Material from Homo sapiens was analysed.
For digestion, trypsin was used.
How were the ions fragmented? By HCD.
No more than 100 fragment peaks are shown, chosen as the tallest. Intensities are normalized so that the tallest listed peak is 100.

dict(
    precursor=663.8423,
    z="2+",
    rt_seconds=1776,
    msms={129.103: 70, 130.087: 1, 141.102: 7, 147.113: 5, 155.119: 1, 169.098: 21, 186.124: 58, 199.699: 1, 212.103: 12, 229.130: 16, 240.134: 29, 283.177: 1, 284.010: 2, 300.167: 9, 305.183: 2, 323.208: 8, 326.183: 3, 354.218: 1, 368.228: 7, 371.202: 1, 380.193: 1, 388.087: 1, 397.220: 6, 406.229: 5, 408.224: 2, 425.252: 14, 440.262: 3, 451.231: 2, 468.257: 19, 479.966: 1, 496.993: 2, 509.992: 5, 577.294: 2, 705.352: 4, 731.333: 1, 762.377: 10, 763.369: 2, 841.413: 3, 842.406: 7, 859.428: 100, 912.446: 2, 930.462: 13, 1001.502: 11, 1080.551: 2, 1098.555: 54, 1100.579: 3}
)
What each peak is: y1+ at 147.11, y3+ at 305.18, y4+ at 406.23, y6+ at 577.29, y8+ at 705.35, y9+ at 762.38, y10+ at 859.43, y11+ at 930.46, y12+ at 1001.50, y13+ at 1098.56, b2+ at 229.13, b3+ at 326.18, b4+ at 397.22, b5+ at 468.26, y1-H2O+ at 129.10, y1-NH3+ at 130.09, y10-H2O+ at 841.41, y10-NH3+ at 842.41, y11-H2O+ at 912.45, y13-H2O+ at 1080.55, b2-NH3+ at 212.10, b4-NH3+ at 380.19, b5-NH3+ at 451.23, a5+ at 440.26, internal-PA-CO at 141.10, internal-PA at 169.10, internal-PAA at 240.13, internal-KPAA at 368.23
Assignment: [+43.0058]-GKPAAPGGAGNTGTK 99%
Modifications: carbamylation on the N-terminus
Chemical formula: C54H91N19O20
Mass error: +1.0 ppm
Bond coverage: 10 of 14
Organism: Homo sapiens